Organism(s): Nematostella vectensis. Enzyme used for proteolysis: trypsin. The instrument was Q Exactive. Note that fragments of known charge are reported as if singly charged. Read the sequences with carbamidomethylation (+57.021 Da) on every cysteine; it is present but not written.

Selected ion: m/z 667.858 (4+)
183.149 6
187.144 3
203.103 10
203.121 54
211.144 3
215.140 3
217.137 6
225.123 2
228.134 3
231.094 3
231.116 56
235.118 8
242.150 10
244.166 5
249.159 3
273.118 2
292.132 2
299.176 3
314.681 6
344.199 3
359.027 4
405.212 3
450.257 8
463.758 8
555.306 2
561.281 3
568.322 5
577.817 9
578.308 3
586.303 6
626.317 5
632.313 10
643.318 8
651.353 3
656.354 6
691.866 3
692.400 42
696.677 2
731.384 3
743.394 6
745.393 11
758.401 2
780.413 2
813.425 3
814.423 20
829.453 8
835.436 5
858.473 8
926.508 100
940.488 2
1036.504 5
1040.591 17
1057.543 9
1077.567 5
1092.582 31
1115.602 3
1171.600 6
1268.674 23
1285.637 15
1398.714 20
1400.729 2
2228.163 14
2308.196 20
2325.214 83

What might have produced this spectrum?
  VMLPPGHGPITGLINNMPHPFSTLK (confidence 99%)

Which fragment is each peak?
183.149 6 int LP-CO
187.144 3 int IT-CO
203.103 10 none
203.121 54 a2
211.144 3 int LP
215.140 3 int IT
217.137 6 none
225.123 2 none
228.134 3 int IN
231.094 3 none
231.116 56 b2
235.118 8 int PH
242.150 10 none
244.166 5 none
249.159 3 none
273.118 2 none
292.132 2 none
299.176 3 none
314.681 6 none
344.199 3 b3
359.027 4 none
405.212 3 none
450.257 8 none
463.758 8 y8(2+)
555.306 2 none
561.281 3 none
568.322 5 none
577.817 9 none
578.308 3 y5-NH3
586.303 6 y10(2+)
626.317 5 none
632.313 10 none
643.318 8 y11(2+)
651.353 3 none
656.354 6 none
691.866 3 none
692.400 42 y6
696.677 2 none
731.384 3 none
743.394 6 y21(3+)
745.393 11 none
758.401 2 none
780.413 2 none
813.425 3 y23(3+)
814.423 20 none
829.453 8 y7
835.436 5 y15(2+)
858.473 8 none
926.508 100 y8
940.488 2 none
1036.504 5 none
1040.591 17 none
1057.543 9 y9
1077.567 5 none
1092.582 31 none
1115.602 3 none
1171.600 6 y10
1268.674 23 none
1285.637 15 y11
1398.714 20 y12
1400.729 2 none
2228.163 14 y21
2308.196 20 b22
2325.214 83 y22